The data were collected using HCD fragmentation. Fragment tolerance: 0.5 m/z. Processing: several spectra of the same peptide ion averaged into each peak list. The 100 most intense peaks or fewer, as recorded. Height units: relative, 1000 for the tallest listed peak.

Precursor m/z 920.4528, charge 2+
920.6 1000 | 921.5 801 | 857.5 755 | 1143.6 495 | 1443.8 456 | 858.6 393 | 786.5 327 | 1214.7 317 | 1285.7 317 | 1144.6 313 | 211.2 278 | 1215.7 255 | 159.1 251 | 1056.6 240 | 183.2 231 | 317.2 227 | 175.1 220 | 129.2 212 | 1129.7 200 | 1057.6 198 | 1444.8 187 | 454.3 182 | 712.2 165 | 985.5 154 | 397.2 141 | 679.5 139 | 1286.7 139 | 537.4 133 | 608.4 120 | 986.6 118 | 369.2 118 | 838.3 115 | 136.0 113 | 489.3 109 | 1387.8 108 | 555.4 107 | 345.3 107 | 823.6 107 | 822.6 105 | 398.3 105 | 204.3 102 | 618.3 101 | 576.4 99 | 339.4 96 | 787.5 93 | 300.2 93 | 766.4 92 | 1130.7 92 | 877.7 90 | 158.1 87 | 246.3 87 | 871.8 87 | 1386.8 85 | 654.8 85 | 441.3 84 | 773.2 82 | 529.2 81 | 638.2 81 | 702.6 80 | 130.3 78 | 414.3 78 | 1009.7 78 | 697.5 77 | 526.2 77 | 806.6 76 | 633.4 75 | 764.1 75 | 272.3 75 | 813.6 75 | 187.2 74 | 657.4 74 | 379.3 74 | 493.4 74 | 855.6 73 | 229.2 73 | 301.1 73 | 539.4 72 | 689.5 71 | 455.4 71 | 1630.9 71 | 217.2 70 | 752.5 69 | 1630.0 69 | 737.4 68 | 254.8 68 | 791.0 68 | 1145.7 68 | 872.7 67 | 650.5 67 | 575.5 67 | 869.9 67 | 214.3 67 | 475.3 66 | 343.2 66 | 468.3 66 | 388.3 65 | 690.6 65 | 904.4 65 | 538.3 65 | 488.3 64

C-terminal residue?
Arginine, i.e. R.

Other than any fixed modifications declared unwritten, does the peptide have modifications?
The answer is no.

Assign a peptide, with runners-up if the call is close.
PLWGTAASAQPAAEGDAAR, probability 0.99

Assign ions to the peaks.
857.5  y9
1143.6  y12
1443.8  y16
858.6  y9+i
1214.7  y13
1285.7  y14
1144.6  y12+i
211.2  b2
1215.7  y13+i
159.1  W immonium
1056.6  y11
183.2  a2
317.2  y3
175.1  y1
1057.6  y11+i
1444.8  y16+i
454.3  b4
985.5  y10
397.2  b3
679.5  b7-H2O
1286.7  y14+i
537.4  b5-H2O
608.4  b6-H2O
986.6  y10+i
369.2  a3
489.3  y5
555.4  b5
618.3  y6
766.4  b8-H2O
158.1  y1-NH3
246.3  y2
1386.8  y15
414.3  y4-H2O
697.5  b7
379.3  b3-H2O
493.4  y10²⁺
855.6  b9
229.2  y2-NH3
689.5  y7
455.4  b4+i
1630.9  y17+i
1630.0  y17

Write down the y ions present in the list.
y1, y2, y3, y5, y6, y7, y9, y10, y11, y12, y13, y14, y15, y16 and y17.

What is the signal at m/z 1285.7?
m/z 1285.7 is identified as y14, representing the last 14 residues (AASAQPAAEGDAAR), charge 1+.